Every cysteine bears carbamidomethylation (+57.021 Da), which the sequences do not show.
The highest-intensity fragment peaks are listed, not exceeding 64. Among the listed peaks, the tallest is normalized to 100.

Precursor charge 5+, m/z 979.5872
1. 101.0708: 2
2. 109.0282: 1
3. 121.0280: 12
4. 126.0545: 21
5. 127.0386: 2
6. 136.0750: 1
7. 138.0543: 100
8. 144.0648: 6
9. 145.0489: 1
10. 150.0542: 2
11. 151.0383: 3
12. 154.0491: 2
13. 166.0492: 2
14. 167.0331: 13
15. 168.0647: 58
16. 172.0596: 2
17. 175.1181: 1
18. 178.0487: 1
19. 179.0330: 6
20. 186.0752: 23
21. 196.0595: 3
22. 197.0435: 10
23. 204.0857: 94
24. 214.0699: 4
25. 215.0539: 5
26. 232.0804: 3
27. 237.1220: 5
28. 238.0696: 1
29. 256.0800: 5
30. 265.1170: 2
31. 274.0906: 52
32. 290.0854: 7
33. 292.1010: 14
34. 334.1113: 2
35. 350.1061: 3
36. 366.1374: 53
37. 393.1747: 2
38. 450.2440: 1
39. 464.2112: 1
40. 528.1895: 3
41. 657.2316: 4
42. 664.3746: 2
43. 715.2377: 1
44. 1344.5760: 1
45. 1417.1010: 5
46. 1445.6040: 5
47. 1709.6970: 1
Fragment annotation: no assignments
Top hit: not identified
Observed mass: 4892.900 Da

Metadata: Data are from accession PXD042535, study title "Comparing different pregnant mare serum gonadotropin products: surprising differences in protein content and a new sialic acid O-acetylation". Sample from Equus caballus. Experimental condition: material: pregnant mare serum gonadotropin product; product: company B. The peptides come from proteins digested with trypsin. Spectrometer: Q Exactive.